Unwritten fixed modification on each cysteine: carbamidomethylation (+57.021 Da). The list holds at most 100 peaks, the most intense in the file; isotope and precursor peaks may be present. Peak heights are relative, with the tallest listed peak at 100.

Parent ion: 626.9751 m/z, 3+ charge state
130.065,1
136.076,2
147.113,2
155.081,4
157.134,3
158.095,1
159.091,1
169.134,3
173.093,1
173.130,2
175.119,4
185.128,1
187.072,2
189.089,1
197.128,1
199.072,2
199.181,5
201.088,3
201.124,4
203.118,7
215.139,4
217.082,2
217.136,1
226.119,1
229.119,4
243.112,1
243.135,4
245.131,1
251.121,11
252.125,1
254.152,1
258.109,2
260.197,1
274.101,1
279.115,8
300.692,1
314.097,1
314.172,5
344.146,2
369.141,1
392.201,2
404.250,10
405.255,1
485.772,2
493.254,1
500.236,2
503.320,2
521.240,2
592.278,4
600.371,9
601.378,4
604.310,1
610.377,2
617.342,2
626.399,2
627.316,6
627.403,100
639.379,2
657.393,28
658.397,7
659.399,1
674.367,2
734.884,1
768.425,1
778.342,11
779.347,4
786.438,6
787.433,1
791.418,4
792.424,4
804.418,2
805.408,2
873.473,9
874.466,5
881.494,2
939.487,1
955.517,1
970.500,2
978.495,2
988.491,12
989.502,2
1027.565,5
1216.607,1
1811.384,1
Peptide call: FMLEAADIDSEGPVGSLK (99%)
Monoisotopic mass: 1877.9081 Da; Bond coverage: 15 of 17; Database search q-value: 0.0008; Precursor neutral mass: 1877.903 Da
Marked peaks: 147.113 is y1, 155.081 is internal GP, 169.134 is internal PV-CO, 173.093 is internal EA-CO, 173.130 is internal SL-CO, 187.072 is internal AD, 189.089 is internal SE-CO, 197.128 is internal PV, 199.072 is internal SE-H2O, 201.088 is internal EA, 201.124 is internal SL, 215.139 is internal LE-CO, 217.082 is internal SE, 217.136 is internal ML-CO, 229.119 is internal DI, 243.135 is internal LE, 245.131 is internal ML, 251.121 is a2, 252.125 is a2 iso1, 254.152 is internal GPV, 258.109 is internal AAD, 260.197 is y2, 274.101 is internal SEG, 279.115 is b2, 300.692 is y6 2+, 314.172 is internal LEA, 344.146 is internal DID, 392.201 is b3, 404.250 is y4, 405.255 is y4 iso1, 503.320 is y5, 521.240 is b4, 592.278 is b5, 600.371 is y6, 601.378 is y6 iso1, 639.379 is y7-H2O, 657.393 is y7, 658.397 is y7 iso1, 659.399 is y7 iso2, 768.425 is y8-H2O, 778.342 is b7, 779.347 is b7 iso1, 786.438 is y8, 873.473 is y9, 988.491 is y10, 989.502 is y10 iso1, 1216.607 is y12

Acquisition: Taxon: Methylocystis hydrogenophila. Experimental condition: strain: SC2; material: cells. Proteins were subjected to digestion with trypsin. The instrument in this experiment was Q Exactive.